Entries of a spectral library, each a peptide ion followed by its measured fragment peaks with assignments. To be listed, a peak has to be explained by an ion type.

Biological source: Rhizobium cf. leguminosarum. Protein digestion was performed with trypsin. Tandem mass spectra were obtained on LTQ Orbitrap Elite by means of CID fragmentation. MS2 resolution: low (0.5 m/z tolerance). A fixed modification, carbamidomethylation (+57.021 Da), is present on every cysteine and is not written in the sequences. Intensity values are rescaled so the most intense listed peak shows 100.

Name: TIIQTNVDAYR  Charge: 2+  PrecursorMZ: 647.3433
214.99 12 b2
328.10 9 b3
338.09 5 y2
409.16 6 y3
524.17 21 y4
525.10 4 y4 iso1
531.33 40 y9-H2O 2+
540.63 100 y9 2+
557.27 4 b5
623.26 10 y5
638.27 33 parent-H2O 2+
671.30 3 b6
737.36 19 y6
738.40 6 y6 iso1
752.30 4 b7-H2O
770.35 7 b7
771.36 4 b7 iso1
838.38 41 y7
839.36 12 y7 iso1
948.38 4 y8-H2O
949.50 7 y8-NH3
966.45 35 y8
967.46 11 y8 iso1
1079.55 32 y9
Confidence: 99%

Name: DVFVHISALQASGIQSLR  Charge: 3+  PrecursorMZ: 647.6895
375.08 40 y3
480.10 17 y9 2+
491.68 44 b9 2+
503.18 67 y4
504.03 9 y4 iso1
536.74 10 y10 2+
555.68 48 b10 2+
591.25 71 b11 2+
616.22 27 y5 or y12 2+
625.80 13 b12-H2O 2+
634.77 68 b12 2+
654.35 16 b13-H2O 2+
663.20 18 b13 2+
673.33 100 y6
674.34 34 y6 iso1
710.77 17 b14-H2O 2+
719.78 43 b14 2+
760.35 84 y7
761.28 15 y7 iso1
783.78 29 b15 2+
790.70 11 y15 2+
813.33 22 y8-H2O
827.37 31 b16 2+
831.37 48 y8
832.38 19 y8 iso1
864.03 20 y16 2+
869.38 22 b8
874.95 14 b17-H2O 2+
883.86 21 b17 2+
959.50 14 y9
982.38 40 b9
983.38 13 b9 iso1
1110.43 14 b10
Confidence: 99%

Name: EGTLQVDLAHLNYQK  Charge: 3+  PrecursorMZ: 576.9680
511.16 15 b5-H2O
512.04 3 b5-H2O iso1
551.16 30 y9 2+
600.76 100 y10 2+
610.21 8 b6-H2O
656.26 13 y11-H2O 2+ or y11-NH3 2+
664.69 44 y11 2+
Confidence: 99%